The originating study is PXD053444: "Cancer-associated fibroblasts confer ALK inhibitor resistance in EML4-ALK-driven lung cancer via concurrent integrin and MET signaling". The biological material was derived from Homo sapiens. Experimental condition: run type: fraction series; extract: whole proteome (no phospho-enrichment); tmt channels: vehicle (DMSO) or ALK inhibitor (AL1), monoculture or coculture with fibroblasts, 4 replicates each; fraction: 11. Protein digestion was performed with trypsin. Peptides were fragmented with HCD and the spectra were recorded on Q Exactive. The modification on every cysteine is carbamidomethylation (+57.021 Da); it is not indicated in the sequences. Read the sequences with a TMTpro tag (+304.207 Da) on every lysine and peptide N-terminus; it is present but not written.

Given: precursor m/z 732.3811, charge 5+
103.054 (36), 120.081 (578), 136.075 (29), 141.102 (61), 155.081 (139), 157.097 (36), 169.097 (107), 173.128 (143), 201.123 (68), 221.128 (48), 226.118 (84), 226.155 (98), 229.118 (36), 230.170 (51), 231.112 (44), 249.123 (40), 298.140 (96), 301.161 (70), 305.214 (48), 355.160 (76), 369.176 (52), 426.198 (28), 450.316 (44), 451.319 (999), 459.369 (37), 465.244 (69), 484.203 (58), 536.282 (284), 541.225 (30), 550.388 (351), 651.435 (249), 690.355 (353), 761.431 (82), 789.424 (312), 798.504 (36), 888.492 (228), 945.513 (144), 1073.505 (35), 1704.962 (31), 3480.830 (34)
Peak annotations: y1 +K (451.319) | y2 +V (550.388) | y3 +T (651.435) | y4 +F (798.504) | b1 +C (465.244) | b2 +A (536.282) | b4 +PG (690.355) | b5 +V (789.424) | b6 +V (888.492) | b7 +G (945.513) | a5 (761.431) | int AP-CO (141.102) | int PG (155.081) | int GV (157.097) | int AP (169.097) | int TV-CO (173.128) | int TV (201.123) | int TF-CO (221.128) | int APG (226.118) | int DI (229.118) | int TF-H2O (231.112) | int TF (249.123) | int PAE (298.140) | int GPAE (355.160) | int PAEA (369.176) | int PAEAD (484.203) | Imm-F (120.081) | tag ion (305.214)
Call: CAPGVVGPAEADIDFDIIRNDNDTFTVK
Probability: 90%
Elemental formula: C148[13C]14H255N37[15N]4O52S; Mass error: +1.4 ppm; Species: Homo sapiens; Measured neutral mass: 3656.869 Da; Residues whose order the peaks leave open: P3-G4, P8-T24